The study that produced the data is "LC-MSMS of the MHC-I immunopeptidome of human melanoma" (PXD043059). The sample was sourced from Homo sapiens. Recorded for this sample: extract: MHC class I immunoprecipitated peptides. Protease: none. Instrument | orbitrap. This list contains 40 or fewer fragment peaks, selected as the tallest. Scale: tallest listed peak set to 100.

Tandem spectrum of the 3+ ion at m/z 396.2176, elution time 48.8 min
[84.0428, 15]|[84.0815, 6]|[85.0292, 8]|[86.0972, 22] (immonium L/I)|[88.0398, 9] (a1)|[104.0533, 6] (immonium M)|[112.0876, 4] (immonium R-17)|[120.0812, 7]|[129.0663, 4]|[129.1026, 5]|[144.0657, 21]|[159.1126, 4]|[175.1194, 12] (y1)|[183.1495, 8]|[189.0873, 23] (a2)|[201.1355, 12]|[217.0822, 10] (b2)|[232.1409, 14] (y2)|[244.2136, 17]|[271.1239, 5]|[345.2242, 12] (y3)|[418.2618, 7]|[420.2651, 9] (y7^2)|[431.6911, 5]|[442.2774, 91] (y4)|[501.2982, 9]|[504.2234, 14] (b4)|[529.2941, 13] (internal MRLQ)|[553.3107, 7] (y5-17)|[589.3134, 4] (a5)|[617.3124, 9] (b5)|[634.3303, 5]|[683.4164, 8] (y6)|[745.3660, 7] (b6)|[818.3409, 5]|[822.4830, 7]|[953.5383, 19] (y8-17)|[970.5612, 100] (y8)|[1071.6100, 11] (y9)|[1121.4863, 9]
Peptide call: DTMRLQPIGR (high, 99%)
PTMs: none; Formula: C49H87N17O15S; From protein: Remodeling and spacing factor 1 (RSF1, Q96T23); Location: 147-156; Residues the ladder does not order: none